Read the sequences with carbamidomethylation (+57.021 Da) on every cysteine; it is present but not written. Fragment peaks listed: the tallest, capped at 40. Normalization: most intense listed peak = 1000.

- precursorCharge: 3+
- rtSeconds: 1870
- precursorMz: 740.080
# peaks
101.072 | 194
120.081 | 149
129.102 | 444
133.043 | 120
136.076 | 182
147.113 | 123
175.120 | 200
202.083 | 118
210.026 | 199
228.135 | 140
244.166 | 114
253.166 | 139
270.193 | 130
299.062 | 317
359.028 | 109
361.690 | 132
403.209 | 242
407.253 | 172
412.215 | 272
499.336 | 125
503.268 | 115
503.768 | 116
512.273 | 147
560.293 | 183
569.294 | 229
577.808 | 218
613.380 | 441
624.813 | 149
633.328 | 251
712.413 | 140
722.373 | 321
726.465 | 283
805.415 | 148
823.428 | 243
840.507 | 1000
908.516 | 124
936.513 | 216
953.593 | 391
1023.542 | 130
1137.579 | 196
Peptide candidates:
1. IRHWETLSNQININVRPK (99%)
Chemical formula: C98H160N32O27 | Calculated monoisotopic mass: 2217.2131 Da | Explained intensity: 81% | Backbone bonds with an ion: 14 of 17 | Taxon: Homo sapiens | Observed mass: 2217.218 Da | Order not shown by the fragments: I1-R2, W4-E5, V15-R16
Interpreted peaks:
840.507  y(7)+
129.102  y(1)-H2O+
613.380  y(5)+
953.593  y(8)+
722.373  b(5)+
726.465  y(6)+
412.215  b(6)++
633.328  b(10)++
823.428  b(6)+
403.209  b(6)-H2O++
569.294  b(9)++
936.513  b(7)+
1137.579  b(9)+
101.072  Imm-Q
560.293  b(9)-H2O++
407.253  b(3)+
624.813  b(10)-NH3++
805.415  b(6)-H2O+
512.273  b(8)++
228.135  internal-IN
253.166  b(2)-NH3+
361.690  b(5)++
270.193  b(2)+
1023.542  b(8)+
499.336  y(4)+
908.516  a(7)+
147.113  y(1)+
202.083  internal-SN
503.768  b(8)-H2O++ M+1
503.268  b(8)-H2O++
244.166  y(2)+

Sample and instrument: The sample analysed here came from Homo sapiens. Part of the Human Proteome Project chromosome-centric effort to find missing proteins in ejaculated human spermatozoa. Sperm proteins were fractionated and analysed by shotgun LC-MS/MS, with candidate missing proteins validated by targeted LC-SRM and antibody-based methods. Sample conditions: material: ejaculated spermatozoa. The peptides come from proteins digested with trypsin. Fragmentation = HCD.